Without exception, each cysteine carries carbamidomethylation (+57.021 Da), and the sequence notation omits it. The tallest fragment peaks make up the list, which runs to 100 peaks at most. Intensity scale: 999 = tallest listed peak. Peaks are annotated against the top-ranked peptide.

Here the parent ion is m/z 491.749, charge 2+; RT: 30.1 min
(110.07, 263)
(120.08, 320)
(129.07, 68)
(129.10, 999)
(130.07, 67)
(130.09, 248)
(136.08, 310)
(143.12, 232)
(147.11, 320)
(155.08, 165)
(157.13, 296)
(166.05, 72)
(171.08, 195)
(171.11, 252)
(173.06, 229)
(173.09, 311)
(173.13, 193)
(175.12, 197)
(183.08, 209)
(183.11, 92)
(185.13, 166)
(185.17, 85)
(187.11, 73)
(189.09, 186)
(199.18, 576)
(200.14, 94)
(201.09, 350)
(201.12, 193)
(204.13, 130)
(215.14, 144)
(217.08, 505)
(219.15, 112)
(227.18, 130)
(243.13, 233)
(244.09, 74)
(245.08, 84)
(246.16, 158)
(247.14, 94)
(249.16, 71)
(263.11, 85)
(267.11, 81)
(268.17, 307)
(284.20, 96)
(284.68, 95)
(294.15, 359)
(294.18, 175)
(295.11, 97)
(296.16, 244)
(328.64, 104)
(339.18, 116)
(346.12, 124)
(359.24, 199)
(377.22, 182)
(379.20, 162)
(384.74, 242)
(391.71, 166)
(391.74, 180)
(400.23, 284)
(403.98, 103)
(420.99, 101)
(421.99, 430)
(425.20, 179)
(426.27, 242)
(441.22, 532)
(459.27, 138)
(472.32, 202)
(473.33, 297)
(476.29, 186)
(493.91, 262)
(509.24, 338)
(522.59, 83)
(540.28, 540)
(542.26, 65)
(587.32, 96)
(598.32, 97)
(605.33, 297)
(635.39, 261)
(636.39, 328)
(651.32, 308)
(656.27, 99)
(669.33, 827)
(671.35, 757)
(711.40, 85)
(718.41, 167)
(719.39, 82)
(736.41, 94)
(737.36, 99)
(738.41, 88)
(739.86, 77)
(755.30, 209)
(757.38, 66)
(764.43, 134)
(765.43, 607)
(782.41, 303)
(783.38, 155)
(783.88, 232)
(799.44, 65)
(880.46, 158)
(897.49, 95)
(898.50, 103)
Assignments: y1 at 147.11 | y2 at 294.15 | y3 at 441.22 | y4 at 540.28 | y5 at 669.33 | y6 at 782.41 | y6 2+ at 391.71 | b2 at 201.09 | y1-H2O at 129.10 | y1-NH3 at 130.09 | y3-CH4SO at 377.22 | y4-CH4SO at 476.29 | y5-CH4SO at 605.33 | y5-H2O at 651.32 | y6-CH4SO at 718.41 | b2-H2O at 183.08 | b3-H2O at 296.16 | b4-H2O at 425.20 | a2 at 173.09 | imm F at 120.08
Match: EAIEVFM(+15.99)K
Reliability: secure
PTMs: oxidation on M7
Molecular formula: C44H71N9O14S
Explained intensity: 33%
Bond coverage: 6 of 7
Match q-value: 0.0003

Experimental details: Species sampled: Homo sapiens. Experimental condition: material: PBMC-derived macrophages; treatment: untreated; time: 48 h; medium: RPMI-1640 with 5% human serum and M-CSF. The digest was prepared with trypsin. The fragmentation method was HCD, and the measurements were made on Orbitrap Exploris 480.